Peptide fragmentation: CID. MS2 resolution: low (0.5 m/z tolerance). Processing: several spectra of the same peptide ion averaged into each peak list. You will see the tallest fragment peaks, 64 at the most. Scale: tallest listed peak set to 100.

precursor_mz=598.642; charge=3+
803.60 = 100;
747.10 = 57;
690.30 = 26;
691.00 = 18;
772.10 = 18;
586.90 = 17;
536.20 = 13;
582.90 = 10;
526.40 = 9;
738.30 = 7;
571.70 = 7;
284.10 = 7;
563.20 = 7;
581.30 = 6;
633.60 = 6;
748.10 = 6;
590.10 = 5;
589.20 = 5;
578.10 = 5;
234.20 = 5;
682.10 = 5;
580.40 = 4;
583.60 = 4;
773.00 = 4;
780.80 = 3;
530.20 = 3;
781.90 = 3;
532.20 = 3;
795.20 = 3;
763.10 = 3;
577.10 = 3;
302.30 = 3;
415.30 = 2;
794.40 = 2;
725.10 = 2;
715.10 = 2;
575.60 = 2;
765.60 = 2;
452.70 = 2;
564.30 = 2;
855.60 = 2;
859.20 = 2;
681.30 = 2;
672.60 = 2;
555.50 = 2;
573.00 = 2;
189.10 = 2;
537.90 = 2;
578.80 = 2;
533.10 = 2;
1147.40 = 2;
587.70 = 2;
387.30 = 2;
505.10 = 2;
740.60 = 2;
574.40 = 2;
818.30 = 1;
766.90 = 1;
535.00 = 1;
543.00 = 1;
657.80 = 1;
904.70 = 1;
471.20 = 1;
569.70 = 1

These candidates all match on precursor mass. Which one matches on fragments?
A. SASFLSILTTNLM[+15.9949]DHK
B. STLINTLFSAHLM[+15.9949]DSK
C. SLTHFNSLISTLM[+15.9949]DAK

B
How many b and y ions match? 4 for A, 13 for B and 3 for C.

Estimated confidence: secure, 99%
Identified fragments:
234.20: y_2
452.70: y_8 2+
526.40: y_9 2+
582.90: y_10 2+
633.60: y_11 2+
690.30: y_12 2+
747.10: y_13 2+
803.60: y_14 2+
536.20: y_14 3+
415.30: b_4
780.80: b_14 2+
284.10: b_3-H2O
772.10: b_14-H2O 2+